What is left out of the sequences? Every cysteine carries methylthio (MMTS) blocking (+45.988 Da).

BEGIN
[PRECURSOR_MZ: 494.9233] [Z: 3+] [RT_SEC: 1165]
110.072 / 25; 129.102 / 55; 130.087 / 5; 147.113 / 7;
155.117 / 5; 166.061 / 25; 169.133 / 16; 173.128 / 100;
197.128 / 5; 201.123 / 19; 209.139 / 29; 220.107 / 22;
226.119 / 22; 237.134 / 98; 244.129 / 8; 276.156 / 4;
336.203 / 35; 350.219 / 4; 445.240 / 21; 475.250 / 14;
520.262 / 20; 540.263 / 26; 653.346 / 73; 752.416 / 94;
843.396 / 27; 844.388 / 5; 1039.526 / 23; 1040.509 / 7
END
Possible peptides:
1. TVDKPVGSSHAQEK (prob. 90%)
Formula: C62H103N19O23; Matched intensity: 41%; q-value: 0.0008; Protein's organism: Saccharomyces cerevisiae; Residues the ladder does not order: T1-V2, D3-K4, P5-V6, G7-H10, A11-Q12
Ions assigned: 110.072 (imm. H), 129.102 (y1-H2O), 130.087 (y1-NH3), 147.113 (y1), 173.128 (a2), 201.123 (b2), 226.119 (int. VGS-H2O), 244.129 (int. VGS), 276.156 (y2), 475.250 (y4), 520.262 (y10^2+), 843.396 (y8), 1039.526 (y10)
Likely also present: VHVLHNNR, charge 2, m/z 494.78; its peaks: 237.134 (b2), 336.203 (b3), 540.263 (y4), 653.346 (y5), 752.416 (y6)

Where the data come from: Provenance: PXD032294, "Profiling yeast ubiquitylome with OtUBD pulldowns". This one is from Saccharomyces cerevisiae. Recorded for this sample: material: whole cell lysate, affinity pulldown eluate; medium: YPD; time: mid-exponential phase. Protease: trypsin. The measurements were made on Q Exactive.